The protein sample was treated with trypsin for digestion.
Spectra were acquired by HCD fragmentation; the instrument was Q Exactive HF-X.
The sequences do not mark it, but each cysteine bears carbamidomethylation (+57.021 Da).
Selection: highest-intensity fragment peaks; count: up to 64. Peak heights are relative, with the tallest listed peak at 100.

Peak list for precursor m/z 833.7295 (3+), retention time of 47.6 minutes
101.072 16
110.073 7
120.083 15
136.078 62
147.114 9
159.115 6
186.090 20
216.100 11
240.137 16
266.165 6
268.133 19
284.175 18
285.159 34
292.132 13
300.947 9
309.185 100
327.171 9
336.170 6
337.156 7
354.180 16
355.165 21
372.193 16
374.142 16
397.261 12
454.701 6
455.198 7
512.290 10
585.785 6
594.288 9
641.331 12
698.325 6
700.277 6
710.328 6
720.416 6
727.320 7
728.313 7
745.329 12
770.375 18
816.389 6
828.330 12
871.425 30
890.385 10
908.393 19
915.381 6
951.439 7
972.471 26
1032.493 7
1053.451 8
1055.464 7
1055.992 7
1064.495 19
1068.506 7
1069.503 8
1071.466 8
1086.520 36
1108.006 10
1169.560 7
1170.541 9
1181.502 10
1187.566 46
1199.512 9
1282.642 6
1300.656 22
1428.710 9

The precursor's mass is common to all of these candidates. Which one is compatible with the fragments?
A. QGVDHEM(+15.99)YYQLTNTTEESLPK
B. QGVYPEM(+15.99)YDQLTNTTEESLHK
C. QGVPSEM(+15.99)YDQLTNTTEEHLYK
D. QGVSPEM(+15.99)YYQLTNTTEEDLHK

Option D. Matched b and y fragment ions: 4 for A, 6 for B, 7 for C and 23 for D.

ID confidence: near certain, 99%
Marked peaks: 101.07: a1; 110.07: imm(H); 136.08: imm(Y); 147.11: y1; 186.09: b2; 216.10: internal TN; 266.17: y2-H2O; 268.13: b3-NH3; 284.18: y2; 285.16: b3; 292.13: internal YQ; 354.18: b4-H2O; 355.17: b4-NH3; 372.19: b4; 374.14: internal PEM(+15.99); 397.26: y3; 455.20: internal YYQ; 512.29: y4; 594.29: y10 2+; 641.33: y5; 700.28: internal PEM(+15.99)YY; 727.32: b7-H2O; 745.33: b7; 770.38: y6; 828.33: internal PEM(+15.99)YYQ; 871.43: y7; 890.39: b8-H2O; 908.39: b8; 951.44: y15 2+; 972.47: y8; 1032.49: y17-CH4SO 2+; 1053.45: b9-H2O; 1055.99: y17-NH3 2+; 1064.50: y17 2+; 1068.51: y9-H2O; 1069.50: y9-NH3; 1071.47: b9; 1086.52: y9; 1108.01: y18 2+; 1169.56: y10-H2O; 1170.54: y10-NH3; 1181.50: b10-H2O; 1187.57: y10; 1199.51: b10; 1282.64: y11-H2O; 1300.66: y11; 1428.71: y12